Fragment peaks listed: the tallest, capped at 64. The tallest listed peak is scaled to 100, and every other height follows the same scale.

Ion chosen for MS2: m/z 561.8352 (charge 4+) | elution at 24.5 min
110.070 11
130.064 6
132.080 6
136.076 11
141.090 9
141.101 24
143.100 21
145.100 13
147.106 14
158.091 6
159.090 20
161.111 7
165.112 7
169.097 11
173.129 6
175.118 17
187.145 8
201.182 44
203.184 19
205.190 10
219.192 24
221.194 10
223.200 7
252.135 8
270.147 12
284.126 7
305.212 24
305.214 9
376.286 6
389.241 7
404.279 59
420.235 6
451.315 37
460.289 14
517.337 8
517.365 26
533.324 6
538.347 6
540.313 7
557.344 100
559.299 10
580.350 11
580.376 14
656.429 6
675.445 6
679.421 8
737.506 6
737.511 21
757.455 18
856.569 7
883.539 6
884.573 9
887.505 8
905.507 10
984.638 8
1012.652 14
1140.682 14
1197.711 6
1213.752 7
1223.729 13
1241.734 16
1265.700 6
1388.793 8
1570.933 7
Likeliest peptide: (itraq8)-K(itraq8)FQQTFVTVPATLR (prob. 0.99)
Modifications: an iTRAQ 8-plex tag on the N-terminus and an iTRAQ 8-plex tag on K1 | Mass error: -6.0 ppm
Annotation: 158.091 -> y1-NH3, 175.118 -> y1, 305.212 -> tag ion, 389.241 -> y3, 460.289 -> y4, 540.313 -> y5-NH3, 557.344 -> y5, 737.511 -> b1, 757.455 -> y7, 856.569 -> a2, 884.573 -> b2, 984.638 -> a3, 1012.652 -> b3, 1140.682 -> b4, 1213.752 -> a5, 1223.729 -> b5-H2O, 1241.734 -> b5, 1388.793 -> b6, 1570.933 -> b8-H2O

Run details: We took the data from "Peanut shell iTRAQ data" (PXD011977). Species of origin: Arachis hypogaea. Recorded for this sample: run type: fraction series; material: shell; extract: high-pH reversed-phase peptide fraction; itraq channels: mixed treatment conditions. Peptides were generated by digestion with trypsin. The instrument was TripleTOF 5600.